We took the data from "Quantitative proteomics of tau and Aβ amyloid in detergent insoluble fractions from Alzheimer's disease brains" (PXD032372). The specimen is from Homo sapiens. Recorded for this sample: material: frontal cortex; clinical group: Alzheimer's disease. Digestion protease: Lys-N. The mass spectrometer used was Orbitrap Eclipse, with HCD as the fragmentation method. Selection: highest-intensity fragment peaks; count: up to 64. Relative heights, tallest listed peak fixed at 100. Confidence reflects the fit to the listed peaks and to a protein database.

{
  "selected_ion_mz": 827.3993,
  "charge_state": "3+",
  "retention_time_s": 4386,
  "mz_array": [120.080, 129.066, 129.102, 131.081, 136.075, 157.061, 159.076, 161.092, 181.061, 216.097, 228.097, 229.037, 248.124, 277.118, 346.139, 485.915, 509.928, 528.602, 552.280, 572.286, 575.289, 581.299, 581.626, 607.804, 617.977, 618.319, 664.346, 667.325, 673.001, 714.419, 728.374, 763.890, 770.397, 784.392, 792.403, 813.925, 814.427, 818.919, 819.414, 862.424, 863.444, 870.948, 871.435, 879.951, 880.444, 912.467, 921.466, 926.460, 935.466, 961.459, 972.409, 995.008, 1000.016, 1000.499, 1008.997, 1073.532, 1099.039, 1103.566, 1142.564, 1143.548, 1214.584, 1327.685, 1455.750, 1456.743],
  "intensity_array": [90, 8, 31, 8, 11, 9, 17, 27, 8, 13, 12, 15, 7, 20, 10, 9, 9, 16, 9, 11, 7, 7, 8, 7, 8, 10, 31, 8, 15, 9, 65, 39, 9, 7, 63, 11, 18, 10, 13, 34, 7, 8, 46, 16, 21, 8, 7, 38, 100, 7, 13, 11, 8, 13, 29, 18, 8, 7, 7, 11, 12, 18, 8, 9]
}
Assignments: b18 2+ at 935.466, immonium F at 120.080, b13 2+ at 728.374, b15 2+ at 792.403, b17 2+ at 871.435, b14 2+ at 763.890, b18-H2O 2+ at 926.460, b17-H2O 2+ at 862.424, b12 2+ at 664.346, b19 2+ at 1008.997, y2 at 161.092, internal FE at 277.118, b20 2+ at 1073.532, b12 at 1327.685, internal AS at 159.076, internal SQ at 216.097, b16-NH3 2+ at 819.414, b19-NH3 2+ at 1000.499, b11 at 1214.584, b10 2+ at 572.286, b10 at 1143.548, b16-H2O 2+ at 818.919, b13 13C at 1456.743, b13 at 1455.750, internal AG at 129.066, internal AS-CO at 131.081, b11 2+ at 607.804, y3 at 248.124
Possible identities:
1. KLSELDDRADALQAGASQFESSAA (0.99)
PTMs: none
Bond coverage: 12 of 23
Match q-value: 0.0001
Source protein: Vesicle-associated membrane protein 1 (VAMP1, P23763)
Location: 61-84
Precursor neutral mass: 2479.176 Da